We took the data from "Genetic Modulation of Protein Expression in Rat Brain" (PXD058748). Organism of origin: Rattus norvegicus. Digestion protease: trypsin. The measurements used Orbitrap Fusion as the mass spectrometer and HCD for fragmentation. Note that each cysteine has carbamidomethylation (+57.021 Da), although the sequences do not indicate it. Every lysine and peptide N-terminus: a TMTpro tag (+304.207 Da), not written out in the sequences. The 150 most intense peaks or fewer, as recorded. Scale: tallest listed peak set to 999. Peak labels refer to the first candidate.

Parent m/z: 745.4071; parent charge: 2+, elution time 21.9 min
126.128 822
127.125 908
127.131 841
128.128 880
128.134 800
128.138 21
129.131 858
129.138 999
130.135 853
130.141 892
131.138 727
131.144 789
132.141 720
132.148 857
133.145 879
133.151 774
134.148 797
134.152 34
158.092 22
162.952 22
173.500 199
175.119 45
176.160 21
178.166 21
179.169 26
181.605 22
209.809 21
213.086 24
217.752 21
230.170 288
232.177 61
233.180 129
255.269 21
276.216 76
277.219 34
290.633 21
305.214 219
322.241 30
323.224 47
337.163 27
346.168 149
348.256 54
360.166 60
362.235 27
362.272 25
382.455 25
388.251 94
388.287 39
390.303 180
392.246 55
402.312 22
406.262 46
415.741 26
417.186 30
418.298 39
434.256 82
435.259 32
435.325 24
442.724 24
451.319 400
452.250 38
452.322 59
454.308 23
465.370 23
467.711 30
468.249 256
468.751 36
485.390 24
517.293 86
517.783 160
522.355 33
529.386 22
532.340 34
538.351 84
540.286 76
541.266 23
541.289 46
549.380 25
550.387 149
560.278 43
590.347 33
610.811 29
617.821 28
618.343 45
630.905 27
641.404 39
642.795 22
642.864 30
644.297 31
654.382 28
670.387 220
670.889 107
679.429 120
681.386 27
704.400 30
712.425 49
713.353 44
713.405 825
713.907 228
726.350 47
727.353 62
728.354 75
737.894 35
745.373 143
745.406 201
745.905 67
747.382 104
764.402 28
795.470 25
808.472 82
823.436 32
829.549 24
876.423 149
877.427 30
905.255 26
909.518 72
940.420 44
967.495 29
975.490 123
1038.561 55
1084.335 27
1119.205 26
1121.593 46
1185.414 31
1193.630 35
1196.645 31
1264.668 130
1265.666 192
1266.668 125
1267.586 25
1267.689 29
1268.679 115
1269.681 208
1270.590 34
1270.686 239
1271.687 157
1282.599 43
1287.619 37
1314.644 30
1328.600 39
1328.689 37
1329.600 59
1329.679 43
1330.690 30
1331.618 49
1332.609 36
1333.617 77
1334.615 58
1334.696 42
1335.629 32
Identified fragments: 451.319 is y1, 550.387 is y2, 679.429 is y3, 808.472 is y4, 909.518 is y5, 1038.561 is y6, 452.250 is b1, 940.420 is b5, 517.293 is b2-CH4SO, 618.343 is b3-CH4SO, 747.382 is b4-CH4SO, 876.423 is b5-CH4SO, 975.490 is b6-CH4SO, 713.405 is precursor-CH4SO²⁺, 745.406 is precursor²⁺, 305.214 is cleaved tag, 126.128 is tag reporter, 127.125 is tag reporter, 127.131 is tag reporter, 128.128 is tag reporter, 128.134 is tag reporter, 128.138 is tag reporter, 129.131 is tag reporter, 129.138 is tag reporter, 130.135 is tag reporter, 130.141 is tag reporter, 131.138 is tag reporter, 131.144 is tag reporter, 132.141 is tag reporter, 132.148 is tag reporter, 133.145 is tag reporter, 133.151 is tag reporter, 134.148 is tag reporter, 134.152 is tag reporter, 452.322 is y1 13C, 713.907 is precursor-CH4SO²⁺ 13C, 745.905 is precursor²⁺ 13C, 877.427 is b5-CH4SO 13C
Call: M[+15.9949]ETEEVK
Probability: 90%
PTMs: oxidation on M1
Monoisotopic mass: 1488.7991 Da
Error: +0.4 ppm
Matched intensity: 72%
Residues the ladder does not order: none